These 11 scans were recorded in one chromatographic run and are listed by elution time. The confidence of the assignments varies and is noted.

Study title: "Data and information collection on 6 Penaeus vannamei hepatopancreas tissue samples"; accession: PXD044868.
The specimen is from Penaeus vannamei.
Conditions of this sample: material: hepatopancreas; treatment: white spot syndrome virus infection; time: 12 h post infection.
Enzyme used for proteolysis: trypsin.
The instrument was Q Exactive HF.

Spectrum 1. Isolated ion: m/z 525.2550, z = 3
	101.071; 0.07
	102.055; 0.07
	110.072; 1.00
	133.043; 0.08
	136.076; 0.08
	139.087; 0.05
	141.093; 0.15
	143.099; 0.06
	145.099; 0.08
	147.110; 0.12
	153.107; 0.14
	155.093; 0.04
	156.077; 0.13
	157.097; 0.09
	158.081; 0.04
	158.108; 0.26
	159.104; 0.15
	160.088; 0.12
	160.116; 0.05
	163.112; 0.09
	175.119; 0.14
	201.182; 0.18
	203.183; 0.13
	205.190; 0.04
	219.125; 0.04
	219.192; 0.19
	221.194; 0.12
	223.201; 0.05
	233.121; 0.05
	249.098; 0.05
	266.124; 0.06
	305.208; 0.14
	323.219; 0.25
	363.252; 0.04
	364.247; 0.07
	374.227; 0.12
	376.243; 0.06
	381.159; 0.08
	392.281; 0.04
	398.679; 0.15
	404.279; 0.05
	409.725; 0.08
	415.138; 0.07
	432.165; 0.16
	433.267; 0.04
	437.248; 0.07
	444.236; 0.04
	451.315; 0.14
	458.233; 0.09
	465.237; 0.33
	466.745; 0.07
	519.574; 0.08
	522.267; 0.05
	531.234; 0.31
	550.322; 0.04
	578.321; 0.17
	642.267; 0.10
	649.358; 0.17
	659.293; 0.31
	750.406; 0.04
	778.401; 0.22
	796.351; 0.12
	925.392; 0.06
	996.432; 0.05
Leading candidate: [+304.2054]-C[+57.0215]IAEHQVC[+57.0215]N[-17.0265]R (confidence 75%)
Labelled peaks: imm. H (110.07) | b1 (465.24) | y5 (659.29) | y4 (531.23) | b4 (778.40) | b2 (578.32) | b3 (649.36) | y3 (432.17) | y6^2+ (398.68) | y1 (175.12) | y6 (796.35) | y5-NH3 (642.27) | b5^2+ (458.23) | imm. C(cam) (133.04) | p-NH3^3+ (519.57) | y3-NH3 (415.14) | a1 (437.25) | imm. E (102.06) | imm. Q (101.07) | y7 (925.39) | y4^2+ (266.12) | y8 (996.43) | b6^2+ (522.27) | a2 (550.32) | a4 (750.41)

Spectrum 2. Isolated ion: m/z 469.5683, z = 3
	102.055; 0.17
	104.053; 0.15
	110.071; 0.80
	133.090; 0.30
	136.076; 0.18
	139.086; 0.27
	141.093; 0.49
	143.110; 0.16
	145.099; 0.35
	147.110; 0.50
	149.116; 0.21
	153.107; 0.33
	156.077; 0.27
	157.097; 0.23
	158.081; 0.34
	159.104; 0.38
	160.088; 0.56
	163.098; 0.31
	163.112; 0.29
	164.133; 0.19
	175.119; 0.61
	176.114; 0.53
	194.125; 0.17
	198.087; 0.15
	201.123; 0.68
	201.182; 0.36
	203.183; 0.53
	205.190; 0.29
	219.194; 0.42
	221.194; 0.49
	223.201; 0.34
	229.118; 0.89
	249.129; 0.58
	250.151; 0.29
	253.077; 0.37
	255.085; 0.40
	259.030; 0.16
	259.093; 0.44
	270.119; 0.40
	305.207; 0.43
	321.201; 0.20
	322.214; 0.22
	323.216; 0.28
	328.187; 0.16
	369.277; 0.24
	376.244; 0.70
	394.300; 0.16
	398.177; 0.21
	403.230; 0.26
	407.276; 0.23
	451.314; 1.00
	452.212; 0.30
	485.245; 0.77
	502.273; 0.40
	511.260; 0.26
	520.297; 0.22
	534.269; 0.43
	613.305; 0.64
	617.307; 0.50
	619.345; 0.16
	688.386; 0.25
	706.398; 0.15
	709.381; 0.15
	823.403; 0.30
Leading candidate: RVNDQLM[+15.9949]MVER (confidence 65%)
Labelled peaks: b4 (485.25) | b5 (613.31) | y1 (175.12) | y5-CH4SO (617.31) | y4 (534.27) | y3 (403.23) | imm. E (102.06) | imm. M (104.05)

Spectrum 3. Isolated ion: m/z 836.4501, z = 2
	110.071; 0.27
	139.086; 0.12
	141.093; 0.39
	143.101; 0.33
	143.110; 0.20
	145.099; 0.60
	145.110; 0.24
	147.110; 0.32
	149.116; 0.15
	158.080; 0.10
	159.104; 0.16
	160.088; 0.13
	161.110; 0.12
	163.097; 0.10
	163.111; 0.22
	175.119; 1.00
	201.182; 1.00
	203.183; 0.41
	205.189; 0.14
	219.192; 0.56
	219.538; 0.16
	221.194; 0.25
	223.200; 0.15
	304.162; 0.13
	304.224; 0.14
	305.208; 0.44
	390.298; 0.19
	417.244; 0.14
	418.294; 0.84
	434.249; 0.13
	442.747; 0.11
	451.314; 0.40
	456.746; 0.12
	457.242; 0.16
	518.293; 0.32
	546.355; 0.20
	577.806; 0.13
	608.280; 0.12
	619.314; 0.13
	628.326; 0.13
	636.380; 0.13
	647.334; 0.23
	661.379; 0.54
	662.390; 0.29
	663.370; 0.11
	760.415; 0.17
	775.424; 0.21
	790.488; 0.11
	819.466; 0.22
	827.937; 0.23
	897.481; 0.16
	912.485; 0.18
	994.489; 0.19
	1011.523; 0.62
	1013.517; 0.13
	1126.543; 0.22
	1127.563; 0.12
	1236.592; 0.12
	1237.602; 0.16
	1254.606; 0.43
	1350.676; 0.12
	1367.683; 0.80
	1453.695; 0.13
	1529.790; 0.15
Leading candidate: [+304.2054]-LQN[+0.9840]NHIETLER (confidence 99%)
Labelled peaks: y1 (175.12) | b1 (418.29) | y8 (1011.52) | b3 (661.38) | y10 (1254.61) | y4 (518.29) | imm. H (110.07) | p-NH3^2+ (827.94) | y5 (647.33) | y9 (1126.54) | b4 (775.42) | b2 (546.36) | y8-NH3 (994.49) | a1 (390.30) | b5 (912.49) | y6 (760.42) | y10-H2O isotope (1237.60) | y7 (897.48) | y3 (417.24) | y2 (304.16) | b7^2+ (577.81) | b8^2+ (628.33) | y10-H2O (1236.59) | b5^2+ (456.75)

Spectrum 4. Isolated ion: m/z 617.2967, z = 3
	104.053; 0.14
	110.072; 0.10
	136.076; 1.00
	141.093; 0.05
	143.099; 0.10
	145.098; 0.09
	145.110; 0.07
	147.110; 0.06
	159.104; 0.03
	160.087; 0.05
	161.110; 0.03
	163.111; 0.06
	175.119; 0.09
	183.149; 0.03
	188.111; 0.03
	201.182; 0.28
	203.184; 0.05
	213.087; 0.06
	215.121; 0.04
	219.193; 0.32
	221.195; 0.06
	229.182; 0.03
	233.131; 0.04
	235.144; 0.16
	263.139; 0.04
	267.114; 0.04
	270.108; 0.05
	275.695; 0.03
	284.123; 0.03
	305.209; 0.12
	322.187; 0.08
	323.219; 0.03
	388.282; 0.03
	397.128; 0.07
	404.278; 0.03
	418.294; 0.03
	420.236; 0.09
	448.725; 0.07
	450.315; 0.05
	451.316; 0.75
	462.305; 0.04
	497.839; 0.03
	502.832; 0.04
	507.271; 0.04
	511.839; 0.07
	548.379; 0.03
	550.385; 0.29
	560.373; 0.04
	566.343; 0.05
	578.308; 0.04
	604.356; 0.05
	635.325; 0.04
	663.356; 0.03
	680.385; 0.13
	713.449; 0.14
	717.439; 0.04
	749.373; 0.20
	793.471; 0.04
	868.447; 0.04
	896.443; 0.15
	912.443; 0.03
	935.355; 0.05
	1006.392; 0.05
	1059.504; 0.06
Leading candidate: VYGGC[+57.0215]EGPDAMYVK[+304.2054] (confidence 75%)
Labelled peaks: imm. Y (136.08) | y1 (451.32) | y2 (550.39) | a2 (235.14) | y3 (713.45) | imm. M (104.05) | internal PD (213.09) | b10 (1006.39) | b9 (935.36) | internal GPD (270.11) | b2 (263.14) | y6-NH3^2+ (507.27) | internal EGP (284.12) | y2^2+ (275.70)

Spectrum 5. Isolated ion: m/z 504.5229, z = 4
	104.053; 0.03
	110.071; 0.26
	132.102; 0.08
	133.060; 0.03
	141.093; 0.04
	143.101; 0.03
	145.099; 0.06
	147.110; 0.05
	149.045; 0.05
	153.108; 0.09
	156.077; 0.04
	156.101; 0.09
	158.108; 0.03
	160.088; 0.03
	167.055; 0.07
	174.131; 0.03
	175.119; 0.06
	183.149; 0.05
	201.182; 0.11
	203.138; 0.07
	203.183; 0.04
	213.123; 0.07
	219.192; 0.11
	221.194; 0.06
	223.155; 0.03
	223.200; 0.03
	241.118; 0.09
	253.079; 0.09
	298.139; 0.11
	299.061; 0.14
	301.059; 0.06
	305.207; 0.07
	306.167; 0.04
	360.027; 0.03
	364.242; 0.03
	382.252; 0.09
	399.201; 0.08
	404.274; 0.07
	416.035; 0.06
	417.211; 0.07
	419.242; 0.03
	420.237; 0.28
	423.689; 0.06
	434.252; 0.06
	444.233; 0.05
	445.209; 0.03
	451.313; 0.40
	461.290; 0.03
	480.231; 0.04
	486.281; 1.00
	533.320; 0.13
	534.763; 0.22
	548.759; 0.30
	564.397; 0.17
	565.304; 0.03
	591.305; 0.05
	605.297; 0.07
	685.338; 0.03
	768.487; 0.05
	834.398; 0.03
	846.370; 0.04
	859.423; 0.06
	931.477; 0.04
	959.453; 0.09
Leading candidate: [+304.2054]-DIITAEHFN[+0.9840]SMK[+304.2054] (confidence 55%)
Labelled peaks: y1 (451.31) | b1 (420.24) | imm. H (110.07) | y6^2+ (534.76) | b2 (533.32) | y5 (931.48) | imm. M (104.05) | y9^2+ (685.34)

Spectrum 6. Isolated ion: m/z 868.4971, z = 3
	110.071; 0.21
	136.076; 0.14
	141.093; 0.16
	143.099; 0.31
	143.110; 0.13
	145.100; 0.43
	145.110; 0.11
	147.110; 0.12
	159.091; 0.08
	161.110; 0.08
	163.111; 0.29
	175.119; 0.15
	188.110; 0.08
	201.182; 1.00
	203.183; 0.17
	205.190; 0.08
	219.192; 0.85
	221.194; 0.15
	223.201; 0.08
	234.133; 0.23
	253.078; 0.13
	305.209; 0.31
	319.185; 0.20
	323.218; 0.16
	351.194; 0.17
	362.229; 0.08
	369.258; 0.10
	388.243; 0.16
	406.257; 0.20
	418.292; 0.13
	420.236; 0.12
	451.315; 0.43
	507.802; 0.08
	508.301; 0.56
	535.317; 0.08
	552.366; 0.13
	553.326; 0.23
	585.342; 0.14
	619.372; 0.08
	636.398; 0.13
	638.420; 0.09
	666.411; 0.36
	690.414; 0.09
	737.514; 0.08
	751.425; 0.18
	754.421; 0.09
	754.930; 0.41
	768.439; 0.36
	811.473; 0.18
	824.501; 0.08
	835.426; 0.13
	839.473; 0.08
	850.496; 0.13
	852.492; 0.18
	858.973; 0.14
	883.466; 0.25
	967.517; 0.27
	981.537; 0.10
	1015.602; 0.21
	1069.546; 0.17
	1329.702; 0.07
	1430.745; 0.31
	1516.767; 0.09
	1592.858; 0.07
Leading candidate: [+304.2054]-K[+304.2054]YN[+0.9840]GPPLEIMVDQGK[+304.2054] picked at isotope +1 (confidence 90%)
Labelled peaks: b3^2+ (508.30) | y1 (451.32) | b8^2+ (754.93) | b3 (1015.60) | y4 (751.43) | b9^2+ (811.47) | imm. Y (136.08) | b5^2+ (585.34) | y5 (850.50) | y3 (636.40) | y6 (981.54) | b1^2+ (369.26) | b7^2+ (690.41) | b1 (737.51) | y3-NH3 (619.37)

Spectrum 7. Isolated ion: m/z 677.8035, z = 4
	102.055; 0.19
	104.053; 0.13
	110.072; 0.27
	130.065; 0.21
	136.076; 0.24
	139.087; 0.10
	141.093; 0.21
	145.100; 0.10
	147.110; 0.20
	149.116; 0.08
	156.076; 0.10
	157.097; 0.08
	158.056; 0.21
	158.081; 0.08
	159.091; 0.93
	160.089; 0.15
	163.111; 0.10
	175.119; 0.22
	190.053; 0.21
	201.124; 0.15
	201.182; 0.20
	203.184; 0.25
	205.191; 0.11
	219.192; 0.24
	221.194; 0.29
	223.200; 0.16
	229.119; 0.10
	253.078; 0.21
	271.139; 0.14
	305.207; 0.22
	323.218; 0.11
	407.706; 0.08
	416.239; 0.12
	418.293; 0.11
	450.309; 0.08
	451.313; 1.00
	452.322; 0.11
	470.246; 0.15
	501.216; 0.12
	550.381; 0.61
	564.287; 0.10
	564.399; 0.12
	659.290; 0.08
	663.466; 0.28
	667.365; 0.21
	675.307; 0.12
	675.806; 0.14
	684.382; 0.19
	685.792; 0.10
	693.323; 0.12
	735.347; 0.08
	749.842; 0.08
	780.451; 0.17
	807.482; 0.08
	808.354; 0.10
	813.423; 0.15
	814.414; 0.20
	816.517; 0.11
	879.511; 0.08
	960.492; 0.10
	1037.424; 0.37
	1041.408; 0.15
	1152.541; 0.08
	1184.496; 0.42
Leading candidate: STDDHLENEMIFDSNFETLSHAR (confidence 90%)
Labelled peaks: imm. H (110.07) | y1 (175.12) | y6 (684.38) | imm. E (102.06) | y4 (470.25) | y7 (813.42) | b9 (1041.41) | imm. M (104.05) | y8 (960.49)

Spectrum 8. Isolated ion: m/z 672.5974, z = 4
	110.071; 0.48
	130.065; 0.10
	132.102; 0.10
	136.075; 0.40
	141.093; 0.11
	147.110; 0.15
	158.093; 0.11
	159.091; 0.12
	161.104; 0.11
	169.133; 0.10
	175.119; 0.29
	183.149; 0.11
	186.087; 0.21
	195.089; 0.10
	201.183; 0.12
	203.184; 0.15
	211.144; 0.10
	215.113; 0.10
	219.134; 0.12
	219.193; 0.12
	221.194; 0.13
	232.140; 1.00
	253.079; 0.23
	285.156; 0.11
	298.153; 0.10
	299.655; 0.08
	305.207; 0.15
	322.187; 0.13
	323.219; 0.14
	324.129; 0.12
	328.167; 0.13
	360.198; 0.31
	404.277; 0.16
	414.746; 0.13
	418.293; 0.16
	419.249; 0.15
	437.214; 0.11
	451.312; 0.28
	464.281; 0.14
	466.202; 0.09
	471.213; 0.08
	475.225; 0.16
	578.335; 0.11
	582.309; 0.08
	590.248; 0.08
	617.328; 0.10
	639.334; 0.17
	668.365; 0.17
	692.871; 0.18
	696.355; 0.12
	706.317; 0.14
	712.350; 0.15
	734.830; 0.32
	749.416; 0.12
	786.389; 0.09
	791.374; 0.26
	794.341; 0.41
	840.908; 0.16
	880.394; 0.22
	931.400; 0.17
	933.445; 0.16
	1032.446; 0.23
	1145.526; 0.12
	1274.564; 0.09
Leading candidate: [+304.2054]-IATTHVIDNN[+0.9840]LNPVWEENFR (confidence 45%); [+304.2054]-IATTHVIDN[+0.9840]NLNPVWEENFR (confidence 40%)
Labelled peaks (best match): imm. H (110.07) | y1 (175.12) | y6 (880.39) | b10^2+ (692.87) | b1 (418.29) | b6^2+ (464.28) | b5^2+ (414.75) | y2 (322.19) | imm. W (159.09) | b11^2+ (749.42) | b8^2+ (578.34) | y1-NH3 (158.09)

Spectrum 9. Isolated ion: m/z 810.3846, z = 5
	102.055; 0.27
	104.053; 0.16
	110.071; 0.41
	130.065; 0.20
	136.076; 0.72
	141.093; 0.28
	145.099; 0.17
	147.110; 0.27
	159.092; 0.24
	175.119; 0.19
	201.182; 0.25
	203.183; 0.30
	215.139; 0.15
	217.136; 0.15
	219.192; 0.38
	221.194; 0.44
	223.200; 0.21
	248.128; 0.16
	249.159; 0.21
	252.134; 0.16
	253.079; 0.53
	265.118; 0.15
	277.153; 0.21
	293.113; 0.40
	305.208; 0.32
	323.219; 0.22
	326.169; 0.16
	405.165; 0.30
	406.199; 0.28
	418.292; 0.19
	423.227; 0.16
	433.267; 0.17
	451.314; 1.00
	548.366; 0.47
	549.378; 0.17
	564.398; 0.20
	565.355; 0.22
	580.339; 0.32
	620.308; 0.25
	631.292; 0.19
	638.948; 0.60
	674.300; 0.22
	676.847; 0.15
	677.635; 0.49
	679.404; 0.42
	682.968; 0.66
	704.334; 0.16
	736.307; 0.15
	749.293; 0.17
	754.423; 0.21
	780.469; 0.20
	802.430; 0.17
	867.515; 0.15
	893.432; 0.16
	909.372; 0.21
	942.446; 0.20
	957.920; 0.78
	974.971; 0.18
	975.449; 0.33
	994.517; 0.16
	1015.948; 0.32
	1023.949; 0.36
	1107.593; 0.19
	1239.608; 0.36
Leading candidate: [+304.2054]-GAFVTTDGGELM[+15.9949]LYELPPVEVHSC[+57.0215]DQNHPC[+57.0215]QAR (confidence 35%); [+304.2054]-GAFVTTDGGELMLYELP[+15.9949]PVEVHSC[+57.0215]DQNHPC[+57.0215]QAR (confidence 20%); [+304.2054]-GAFVTTDGGELMLYELPP[+15.9949]VEVHSC[+57.0215]DQNHPC[+57.0215]QAR (confidence 20%); [+304.2054]-GAFVTTDGGELMLYELPPVEVHSC[+57.0215]DQNH[+15.9949]PC[+57.0215]QAR (confidence 5%)
Labelled peaks (best match): imm. Y (136.08) | y17^3+ (677.64) | b4 (679.40) | imm. H (110.07) | b10 (1239.61) | b3 (580.34) | y17^2+ (1015.95) | internal LYE (406.20) | imm. E (102.06) | b5 (780.47) | y5 (631.29) | y1 (175.12) | b2 (433.27) | imm. M (104.05) | internal PVE (326.17)

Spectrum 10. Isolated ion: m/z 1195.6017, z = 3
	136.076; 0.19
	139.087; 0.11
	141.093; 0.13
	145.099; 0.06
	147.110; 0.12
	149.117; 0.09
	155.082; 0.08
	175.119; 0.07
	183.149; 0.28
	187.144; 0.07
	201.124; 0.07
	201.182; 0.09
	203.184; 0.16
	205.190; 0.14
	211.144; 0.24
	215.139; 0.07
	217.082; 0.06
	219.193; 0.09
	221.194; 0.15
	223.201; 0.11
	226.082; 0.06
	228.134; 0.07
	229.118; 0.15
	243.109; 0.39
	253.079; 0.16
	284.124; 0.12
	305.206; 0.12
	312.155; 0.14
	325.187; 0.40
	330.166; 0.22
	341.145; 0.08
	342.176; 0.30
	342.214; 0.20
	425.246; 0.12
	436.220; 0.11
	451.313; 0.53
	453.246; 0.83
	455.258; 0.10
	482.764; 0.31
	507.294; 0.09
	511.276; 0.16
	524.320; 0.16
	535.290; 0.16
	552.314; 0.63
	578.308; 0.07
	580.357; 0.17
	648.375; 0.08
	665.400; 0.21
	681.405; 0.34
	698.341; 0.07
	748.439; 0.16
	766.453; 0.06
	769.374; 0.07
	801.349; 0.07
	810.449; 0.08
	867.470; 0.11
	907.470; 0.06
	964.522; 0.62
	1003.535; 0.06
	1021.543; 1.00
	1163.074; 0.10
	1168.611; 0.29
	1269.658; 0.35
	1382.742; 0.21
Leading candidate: VETIDGTATEDQDYIPINQVITFGPGETEK[+304.2054] (confidence 90%)
Labelled peaks: y7 (1021.54) | internal PINQ (453.25) | internal PINQV (552.31) | y6 (964.52) | y1 (451.31) | internal PIN (325.19) | internal NQ (243.11) | y9 (1269.66) | y3 (681.41) | y6^2+ (482.76) | internal NQV (342.18) | y8 (1168.61) | internal IP-CO (183.15) | internal IP (211.14) | b3 (330.17) | y10 (1382.74) | internal PINQVI (665.40) | imm. Y (136.08) | y2 (580.36) | y7^2+ (511.28) | b2 (229.12) | b3-H2O (312.16) | internal PGE (284.12) | y5 (867.47) | internal INQV (455.26) | y4 (810.45) | internal GP (155.08) | internal GPGE (341.15) | internal TI-CO (187.14) | b8-H2O (769.37) | a2 (201.12) | internal IN (228.13) | internal TI (215.14) | y7-H2O (1003.54)

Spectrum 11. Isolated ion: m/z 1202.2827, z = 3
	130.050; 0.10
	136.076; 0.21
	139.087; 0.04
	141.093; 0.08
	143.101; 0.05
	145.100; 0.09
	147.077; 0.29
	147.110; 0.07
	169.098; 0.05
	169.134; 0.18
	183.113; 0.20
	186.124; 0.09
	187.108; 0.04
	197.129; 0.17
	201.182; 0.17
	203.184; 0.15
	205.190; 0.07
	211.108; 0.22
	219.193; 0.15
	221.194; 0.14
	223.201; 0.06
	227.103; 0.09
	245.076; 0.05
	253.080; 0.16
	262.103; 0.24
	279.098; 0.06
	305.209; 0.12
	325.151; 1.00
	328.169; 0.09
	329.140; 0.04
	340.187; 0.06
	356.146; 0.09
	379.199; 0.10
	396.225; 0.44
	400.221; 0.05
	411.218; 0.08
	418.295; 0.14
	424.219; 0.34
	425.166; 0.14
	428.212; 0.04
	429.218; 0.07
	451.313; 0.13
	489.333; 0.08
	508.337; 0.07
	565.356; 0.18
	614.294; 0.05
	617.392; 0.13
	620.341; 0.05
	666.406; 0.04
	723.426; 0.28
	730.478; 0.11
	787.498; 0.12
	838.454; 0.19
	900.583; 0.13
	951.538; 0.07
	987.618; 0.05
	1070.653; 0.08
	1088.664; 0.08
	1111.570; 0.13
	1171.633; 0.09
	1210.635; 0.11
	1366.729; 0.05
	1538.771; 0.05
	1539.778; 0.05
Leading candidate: [+304.2054]-LAQLGISTPEEMGYDK[+304.2054]PELALESVYDQ (confidence 90%)
Labelled peaks: y1 (147.08) | y2 (262.10) | imm. Y (136.08) | b1 (418.30) | y3 (425.17) | b6 (900.58) | b3 (617.39) | b5 (787.50) | b4 (730.48) | y1-NH3 (130.05) | internal PEE (356.15) | b16^2+ (1171.63) | b2 (489.33) | b8 (1088.66) | b8-H2O (1070.65) | internal PEL (340.19) | y2-NH3 (245.08) | b7 (987.62)